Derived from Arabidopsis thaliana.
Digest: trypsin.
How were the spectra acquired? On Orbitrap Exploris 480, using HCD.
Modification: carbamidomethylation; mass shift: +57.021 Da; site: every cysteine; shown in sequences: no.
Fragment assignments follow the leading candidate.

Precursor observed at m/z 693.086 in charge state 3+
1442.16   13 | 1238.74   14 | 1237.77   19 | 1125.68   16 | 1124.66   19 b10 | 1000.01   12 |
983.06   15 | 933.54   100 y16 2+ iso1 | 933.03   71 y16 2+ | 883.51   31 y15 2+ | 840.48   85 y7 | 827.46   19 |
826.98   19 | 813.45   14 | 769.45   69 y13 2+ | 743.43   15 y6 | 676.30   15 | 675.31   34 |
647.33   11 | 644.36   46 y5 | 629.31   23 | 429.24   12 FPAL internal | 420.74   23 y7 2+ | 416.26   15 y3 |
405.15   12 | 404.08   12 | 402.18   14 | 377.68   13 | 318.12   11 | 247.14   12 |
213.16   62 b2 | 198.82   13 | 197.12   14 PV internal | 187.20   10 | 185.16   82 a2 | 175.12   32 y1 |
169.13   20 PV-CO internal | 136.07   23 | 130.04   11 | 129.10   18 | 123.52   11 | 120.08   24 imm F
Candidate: IVVLDIRFPALPVVELQR
Conf.: 0.90
Competing matches: nothing close
PTMs: none
Elemental formula: C98H165N25O24
Theoretical neutral mass: 2076.2459 Da
Bonds covered: 9 of 17
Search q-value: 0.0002
Protein: WD repeat-containing protein LWD2 (LWD2, Q38960)